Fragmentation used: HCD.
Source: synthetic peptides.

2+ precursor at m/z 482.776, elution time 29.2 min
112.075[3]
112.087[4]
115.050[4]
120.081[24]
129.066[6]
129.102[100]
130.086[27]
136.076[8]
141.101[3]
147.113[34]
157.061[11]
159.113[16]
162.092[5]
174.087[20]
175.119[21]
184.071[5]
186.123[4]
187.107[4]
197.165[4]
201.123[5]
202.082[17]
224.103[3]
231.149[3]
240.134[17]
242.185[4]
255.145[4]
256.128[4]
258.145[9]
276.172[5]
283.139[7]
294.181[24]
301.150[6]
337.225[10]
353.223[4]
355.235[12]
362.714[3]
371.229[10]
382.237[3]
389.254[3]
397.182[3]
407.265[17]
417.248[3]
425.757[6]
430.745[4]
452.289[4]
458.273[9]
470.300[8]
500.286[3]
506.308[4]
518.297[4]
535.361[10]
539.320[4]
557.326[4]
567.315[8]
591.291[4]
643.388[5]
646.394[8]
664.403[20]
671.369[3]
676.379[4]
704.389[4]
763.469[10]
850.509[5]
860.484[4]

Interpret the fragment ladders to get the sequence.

The precursor's neutral mass is 963.537 Da, given m/z 482.776 and charge 2+.

y ions, from the C-terminus, starting at water plus a proton (19.018):
y1 147.113: +128.095 = K
y2 294.181: +147.068 = F
y3 407.265: +113.084 = L/I
y4 535.361: +128.096 = K
y5 664.403: +129.042 = E
y6 763.469: +99.066 = V
y7 850.509: +87.040 = S
From the final y ion to the full peptide (MH+): 114.04 = N

Take a proton (1.007) as the start and read the b series from the N-terminus:
b2 202.082: +201.075 = a gap that could be N + S
b3 301.150: +99.068 = V
b ion 671.369: +370.219 = a gap of unknown composition
Last b ion to whole peptide (MH+, less water): 275.17 = a gap that could be F + K

The matched peptide reads NSVEKLFK and has a calculated mass of 963.539 Da. Telling L from I takes more than these masses.

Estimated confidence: 0.99
Marked peaks: 129.102 -> y1-H2O, 147.113 -> y1, 130.086 -> y1-NH3, 294.181 -> y2, 120.081 -> F immonium, 664.403 -> y5, 174.087 -> a2, 240.134 -> internal-EK-H2O, 202.082 -> b2, 407.265 -> y3, 159.113 -> internal-SV-CO, 371.229 -> internal-EKL, 763.469 -> y6, 535.361 -> y4, 258.145 -> internal-EK, 646.394 -> y5-H2O, 470.300 -> internal-VEKL, 283.139 -> b3-H2O, 301.150 -> b3, 425.757 -> y7^2, 276.172 -> y2-H2O, 850.509 -> y7, 184.071 -> b2-H2O, 518.297 -> internal-EKLF, 187.107 -> internal-SV, 242.185 -> internal-KL, 671.369 -> b6, 389.254 -> y3-H2O, 417.248 -> y7-NH3^2, 382.237 -> y6^2